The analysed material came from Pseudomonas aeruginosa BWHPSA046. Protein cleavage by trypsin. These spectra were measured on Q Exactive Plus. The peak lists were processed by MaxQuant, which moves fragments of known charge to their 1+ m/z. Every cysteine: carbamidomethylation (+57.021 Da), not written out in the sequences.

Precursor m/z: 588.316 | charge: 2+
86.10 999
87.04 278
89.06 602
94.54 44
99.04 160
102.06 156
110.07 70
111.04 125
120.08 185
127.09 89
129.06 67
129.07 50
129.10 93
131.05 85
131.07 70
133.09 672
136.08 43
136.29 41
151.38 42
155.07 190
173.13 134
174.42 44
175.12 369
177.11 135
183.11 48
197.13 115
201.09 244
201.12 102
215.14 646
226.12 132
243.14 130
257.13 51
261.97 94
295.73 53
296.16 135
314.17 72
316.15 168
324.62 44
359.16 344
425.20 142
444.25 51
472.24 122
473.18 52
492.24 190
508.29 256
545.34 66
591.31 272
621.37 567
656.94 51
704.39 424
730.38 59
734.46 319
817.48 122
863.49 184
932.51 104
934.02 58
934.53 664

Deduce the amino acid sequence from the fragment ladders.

A neutral mass of 1174.617 Da follows from the precursor at m/z 588.316 with charge 2+.

y series, reading in from the C-terminus, initial value water plus a proton (19.018):
y1 175.12: +156.10 = R
y? 492.24: +317.12 = a gap that may be M + W (this step gives no order)
y? 591.31: +99.07 = V
y? 704.39: +113.08 = L/I
y? 817.48: +113.09 = L/I
y? 932.51: +115.03 = D
Final y -> MH+: 243.11 = a gap that may be D + K, or G + W, or R + S (this step gives no order)

The b series goes from the N-terminus, and its starting value is a proton (1.007):
b1 131.05: +130.04 = S with the terminal +43.01
b3 359.16: +228.11 = a gap that may be D + L/I, or E + V, or M + P (this step gives no order)
b4 472.24: +113.08 = L/I

Across the two ladders, b 131.05 to the complement of y 932.51: 113.07 = L/I

These singly charged ions give only part of the sequence: (+43.01)-SLDLLV<gap 317.12>R. Mass does not tell L from I, so L stands for either.

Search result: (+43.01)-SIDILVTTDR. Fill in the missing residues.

The gap of 317.12 is TTD, calculated 317.122.
Its calculated mass is 1174.619 Da, and the precursor gives 1174.617.

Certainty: 90%
Annotation:
m/z 175.12: y1
m/z 492.24: y4
m/z 591.31: y5
m/z 296.16: y5++
m/z 704.39: y6
m/z 817.48: y7
m/z 932.51: y8
m/z 131.05: b1
m/z 359.16: b3
m/z 472.24: b4
m/z 226.12: b2-H2O
m/z 444.25: a4
m/z 86.10: Imm-L/I